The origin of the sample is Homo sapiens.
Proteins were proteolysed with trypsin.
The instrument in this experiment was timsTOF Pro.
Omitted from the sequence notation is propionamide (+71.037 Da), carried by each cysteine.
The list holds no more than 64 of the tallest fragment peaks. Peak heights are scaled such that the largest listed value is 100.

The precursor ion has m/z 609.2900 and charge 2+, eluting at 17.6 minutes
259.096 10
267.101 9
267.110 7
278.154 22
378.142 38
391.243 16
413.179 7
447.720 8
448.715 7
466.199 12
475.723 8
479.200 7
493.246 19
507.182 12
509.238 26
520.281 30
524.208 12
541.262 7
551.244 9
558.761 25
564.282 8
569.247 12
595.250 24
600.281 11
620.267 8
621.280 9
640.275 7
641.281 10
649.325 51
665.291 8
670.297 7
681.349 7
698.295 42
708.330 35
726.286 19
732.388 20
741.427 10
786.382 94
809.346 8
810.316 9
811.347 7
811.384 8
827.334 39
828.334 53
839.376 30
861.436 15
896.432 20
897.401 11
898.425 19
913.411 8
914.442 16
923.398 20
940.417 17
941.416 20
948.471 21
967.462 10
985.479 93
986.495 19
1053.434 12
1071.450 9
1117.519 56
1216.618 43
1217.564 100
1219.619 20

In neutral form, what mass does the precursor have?
The calculation (m/z − 1.00728) × 2 returns 1216.565 Da.

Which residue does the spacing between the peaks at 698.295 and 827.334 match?
The spacing of 129.039 matches glutamate (E), whose residue mass is 129.043.

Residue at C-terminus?
Lysine, written K.

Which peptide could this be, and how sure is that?
TMAQHEELMK (confidence 99%)

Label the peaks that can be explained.
y2 278.154
y3 391.243
y4 520.281
y5 649.325
y6 786.382
y7 914.442
y8 985.479
y8^2 493.246
y9^2 558.761
b5 569.247
b6 698.295
b7 827.334
b8 940.417
b9 1071.450
y7-H2O 896.432
y7-NH3 897.401
y7-H2O^2 448.715
y8-H2O 967.462
b5-H2O 551.244
b7-NH3 810.316
b8-NH3 923.398
b9-H2O 1053.434
a6 670.297
precursor-H2O^2 600.281
precursor 1217.564
HE internal 267.110
HEEL internal 509.238
QHEE internal 524.208

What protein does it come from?
Nucleoprotein TPR (TPR, P12270), residues 1255 to 1264.